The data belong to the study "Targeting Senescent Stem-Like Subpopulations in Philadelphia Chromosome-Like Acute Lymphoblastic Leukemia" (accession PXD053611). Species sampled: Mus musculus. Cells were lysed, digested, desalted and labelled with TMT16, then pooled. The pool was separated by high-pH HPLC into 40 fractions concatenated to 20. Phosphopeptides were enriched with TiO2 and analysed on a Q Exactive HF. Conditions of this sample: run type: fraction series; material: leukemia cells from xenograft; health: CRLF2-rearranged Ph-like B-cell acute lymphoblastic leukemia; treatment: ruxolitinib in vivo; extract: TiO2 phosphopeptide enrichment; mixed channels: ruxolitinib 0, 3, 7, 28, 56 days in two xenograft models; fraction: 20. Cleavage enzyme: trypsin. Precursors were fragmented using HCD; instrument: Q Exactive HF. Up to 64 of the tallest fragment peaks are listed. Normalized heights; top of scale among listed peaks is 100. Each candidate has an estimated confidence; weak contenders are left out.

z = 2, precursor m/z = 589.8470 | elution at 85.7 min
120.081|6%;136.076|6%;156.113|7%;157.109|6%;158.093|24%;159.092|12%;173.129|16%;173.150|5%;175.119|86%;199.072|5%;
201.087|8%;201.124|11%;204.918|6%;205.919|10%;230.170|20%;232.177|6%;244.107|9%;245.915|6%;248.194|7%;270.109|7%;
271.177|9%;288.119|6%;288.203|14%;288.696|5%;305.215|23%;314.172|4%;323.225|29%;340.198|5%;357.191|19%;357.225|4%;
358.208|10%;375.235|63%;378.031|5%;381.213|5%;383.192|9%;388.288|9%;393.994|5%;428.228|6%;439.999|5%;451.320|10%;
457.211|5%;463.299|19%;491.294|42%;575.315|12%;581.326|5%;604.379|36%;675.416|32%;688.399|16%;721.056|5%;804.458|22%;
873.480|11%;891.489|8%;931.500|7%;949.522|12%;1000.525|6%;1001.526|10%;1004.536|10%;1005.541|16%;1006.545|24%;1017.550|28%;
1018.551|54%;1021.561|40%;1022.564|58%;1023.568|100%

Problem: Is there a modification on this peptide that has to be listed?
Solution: Yes. What should be reported: a TMTpro tag on the N-terminus.

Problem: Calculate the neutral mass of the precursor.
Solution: From (m/z − 1.00728) × 2 we get 1177.679 Da.

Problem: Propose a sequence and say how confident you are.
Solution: [+304.2071]-WLAESIR
Chance of being right: 99%
Alternative assignments: n/a

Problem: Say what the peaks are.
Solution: 175.12 = y(1), 375.24 = y(3), 491.29 = b(1), 604.38 = b(2), 675.42 = b(3), 158.09 = y(1)-NH3, 305.22 = tag ion, 804.46 = b(4), 463.30 = a(1), 688.40 = y(6), 288.20 = y(2), 575.32 = y(5), 159.09 = imm(W), 873.48 = b(5)-H2O, 358.21 = y(3)-NH3, 271.18 = y(2)-NH3, 891.49 = b(5), 270.11 = int AES-H2O, 288.12 = int AES, 157.11 = y(1)-H2O, 357.23 = y(3)-H2O, 314.17 = int LAE

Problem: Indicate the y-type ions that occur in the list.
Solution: y1, y2, y3, y5 and y6.